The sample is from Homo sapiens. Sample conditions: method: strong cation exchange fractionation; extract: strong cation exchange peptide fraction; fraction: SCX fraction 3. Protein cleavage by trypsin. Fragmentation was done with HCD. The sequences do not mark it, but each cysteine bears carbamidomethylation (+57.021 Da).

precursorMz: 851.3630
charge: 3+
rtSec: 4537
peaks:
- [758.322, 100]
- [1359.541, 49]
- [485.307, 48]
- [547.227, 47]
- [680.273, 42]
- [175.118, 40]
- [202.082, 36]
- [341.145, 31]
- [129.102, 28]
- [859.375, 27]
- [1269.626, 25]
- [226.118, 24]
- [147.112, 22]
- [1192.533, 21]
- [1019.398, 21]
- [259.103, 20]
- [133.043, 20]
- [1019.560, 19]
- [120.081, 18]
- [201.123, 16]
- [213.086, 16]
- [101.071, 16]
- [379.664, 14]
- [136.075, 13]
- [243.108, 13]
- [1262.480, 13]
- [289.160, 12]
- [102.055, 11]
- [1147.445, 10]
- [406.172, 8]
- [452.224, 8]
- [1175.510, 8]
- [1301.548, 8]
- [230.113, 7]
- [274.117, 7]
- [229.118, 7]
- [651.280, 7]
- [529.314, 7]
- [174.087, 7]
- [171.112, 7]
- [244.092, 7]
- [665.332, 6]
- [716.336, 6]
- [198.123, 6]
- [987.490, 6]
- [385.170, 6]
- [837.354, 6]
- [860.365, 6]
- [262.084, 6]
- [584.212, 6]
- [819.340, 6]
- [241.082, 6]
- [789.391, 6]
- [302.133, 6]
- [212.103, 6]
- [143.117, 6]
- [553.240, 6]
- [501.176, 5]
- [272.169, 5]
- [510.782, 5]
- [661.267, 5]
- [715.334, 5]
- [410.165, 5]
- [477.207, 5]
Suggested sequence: NSGFATCVQNLPDQCTPNPCDR picked at isotope +1 - 90%
Modified residues: only the fixed ones | Chemical formula: C102H159N33O38S3 | Calculated monoisotopic mass: 2550.0686 Da | Matched intensity: 63% | Protein match: Growth arrest-specific protein 6 (GAS6, Q14393) | Protein's organism: Homo sapiens
Fragment annotation:
175.118	y1
547.227	y4
274.117	y4 2+
661.267	y5
758.322	y6
379.664	y6 2+
859.375	y7
1019.398	y8
1262.480	y10
1359.541	y11
680.273	y11 2+
1175.510	y20 2+
202.082	b2
259.103	b3
406.172	b4
477.207	b5
837.354	b8
1192.533	b11
819.340	b8-H2O
174.087	a2
212.103	internal PN
213.086	internal PD
243.108	internal QN
244.092	internal DQ
262.084	internal TC
341.145	internal PDQ
501.176	internal PDQC
584.212	internal PNPCD
101.071	imm Q
120.081	imm F
133.043	imm C(cam)